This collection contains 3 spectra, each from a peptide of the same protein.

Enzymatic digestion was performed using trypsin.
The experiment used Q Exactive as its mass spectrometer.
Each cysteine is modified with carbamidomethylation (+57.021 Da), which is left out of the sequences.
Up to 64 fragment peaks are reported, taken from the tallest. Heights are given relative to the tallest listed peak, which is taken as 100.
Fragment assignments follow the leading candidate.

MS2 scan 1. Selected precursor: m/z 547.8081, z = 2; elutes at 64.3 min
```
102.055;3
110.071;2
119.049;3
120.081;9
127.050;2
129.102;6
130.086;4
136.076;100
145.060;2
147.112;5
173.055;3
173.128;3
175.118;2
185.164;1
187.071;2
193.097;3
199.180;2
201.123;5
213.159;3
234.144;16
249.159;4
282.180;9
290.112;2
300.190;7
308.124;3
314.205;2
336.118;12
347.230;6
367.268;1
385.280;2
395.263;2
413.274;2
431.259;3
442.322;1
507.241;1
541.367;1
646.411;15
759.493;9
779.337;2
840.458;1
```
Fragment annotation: 147.11 is y1 +K, 234.14 is y2 +S, 347.23 is y3 +I, 646.41 is y6 +VSL, 759.49 is y7 +L, 173.06 is b2 +DG, 336.12 is b3 +Y, 129.10 is y1-18, 130.09 is y1-17, 145.06 is a2, 308.12 is a3, 173.13 is int(SL-28), 185.16 is int(LV-28), 201.12 is int(SL), 213.16 is int(LV), 282.18 is int(LVS-18), 300.19 is int(LVS), 314.21 is int(SLI), 413.27 is int(LVSL), 136.08 is imm. Y
Suggested sequence: DGYLVSLISK
Chance of being right: 99%

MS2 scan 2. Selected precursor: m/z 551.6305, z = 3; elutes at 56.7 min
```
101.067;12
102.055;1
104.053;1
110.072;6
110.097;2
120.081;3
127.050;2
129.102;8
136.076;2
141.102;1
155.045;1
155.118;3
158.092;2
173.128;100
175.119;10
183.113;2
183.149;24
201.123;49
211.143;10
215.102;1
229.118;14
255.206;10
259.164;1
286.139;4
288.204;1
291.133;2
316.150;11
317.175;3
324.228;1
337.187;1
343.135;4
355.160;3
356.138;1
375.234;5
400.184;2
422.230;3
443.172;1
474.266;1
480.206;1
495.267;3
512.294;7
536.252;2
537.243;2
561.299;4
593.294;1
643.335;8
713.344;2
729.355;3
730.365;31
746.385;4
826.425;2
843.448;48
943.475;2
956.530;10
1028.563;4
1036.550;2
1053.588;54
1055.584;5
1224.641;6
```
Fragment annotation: 175.12 is y1 +R, 288.20 is y2 +I, 375.23 is y3 +S, 512.29 is y4 +H, 643.34 is y5 +M, 730.37 is y6 +S, 843.45 is y7 +L, 422.23 is y7^2, 956.53 is y8 +I, 1053.59 is y9 +P, 1224.64 is y11 +GN, 201.12 is b2 +TV, 316.15 is b3 +D, 158.09 is y1-17, 495.27 is y4-17, 713.34 is y6-17, 826.43 is y7-17, 1036.55 is y9-17, 183.11 is b2-18, 173.13 is a2, 183.15 is int(PI-28), 211.14 is int(PI), 215.10 is int(VD), 229.12 is int(DI), 286.14 is int(DIG), 324.23 is int(PIL), 356.14 is int(SMH), 400.18 is int(DIGN), 443.17 is int(SMHS), 104.05 is imm. M, 110.07 is imm. H
Suggested sequence: TVDIGNPILSMHSIR
Chance of being right: 99%

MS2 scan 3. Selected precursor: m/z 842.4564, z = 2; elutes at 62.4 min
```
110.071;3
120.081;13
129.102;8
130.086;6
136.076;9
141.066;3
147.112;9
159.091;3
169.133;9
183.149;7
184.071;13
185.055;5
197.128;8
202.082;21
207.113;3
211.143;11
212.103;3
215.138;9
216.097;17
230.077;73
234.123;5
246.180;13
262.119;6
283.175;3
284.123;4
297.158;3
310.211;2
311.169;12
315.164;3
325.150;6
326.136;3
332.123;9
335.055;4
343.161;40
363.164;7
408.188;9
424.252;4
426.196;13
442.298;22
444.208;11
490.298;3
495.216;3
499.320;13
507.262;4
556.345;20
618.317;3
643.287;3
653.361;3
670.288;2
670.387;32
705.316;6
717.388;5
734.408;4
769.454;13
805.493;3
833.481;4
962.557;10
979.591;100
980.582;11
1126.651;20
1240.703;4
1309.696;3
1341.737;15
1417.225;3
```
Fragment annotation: 147.11 is y1 +K, 246.18 is y2 +V, 442.30 is y4 +PV, 499.32 is y5 +G, 556.35 is y6 +G, 670.39 is y7 +N, 769.45 is y8 +V, 979.59 is y10 +PL, 490.30 is y10^2, 1126.65 is y11 +F, 1240.70 is y12 +N, 1341.74 is y13 +T, 230.08 is b2 +ND, 343.16 is b3 +I, 444.21 is b4 +T, 705.32 is b6 +NF, 129.10 is y1-18, 130.09 is y1-17, 653.36 is y7-17, 962.56 is y10-17, 325.15 is b3-18, 326.14 is b3-17, 426.20 is b4-18, 202.08 is a2, 315.16 is a3, 169.13 is int(PV-28), 183.15 is int(PL-28), 197.13 is int(PV), 211.14 is int(PL), 212.10 is int(GGP), 215.14 is int(IT), 216.10 is int(TN), 234.12 is int(NF-28), 262.12 is int(NF), 310.21 is int(PLV), 311.17 is int(GGPV), 363.16 is int(TNF), 424.25 is int(PLVN), 120.08 is imm. F
Suggested sequence: NDITNFPLVNGGPVVK
Chance of being right: 99%

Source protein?
M18 family aminopeptidase (HMPREF9195_01583, A0AA87NQY1, Treponema medium).

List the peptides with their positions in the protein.
DGYLVSLISK (191-200), NDITNFPLVNGGPVVK (332-347), TVDIGNPILSMHSIR (402-416).

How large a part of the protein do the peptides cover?
41 of 437 residues covered (9%).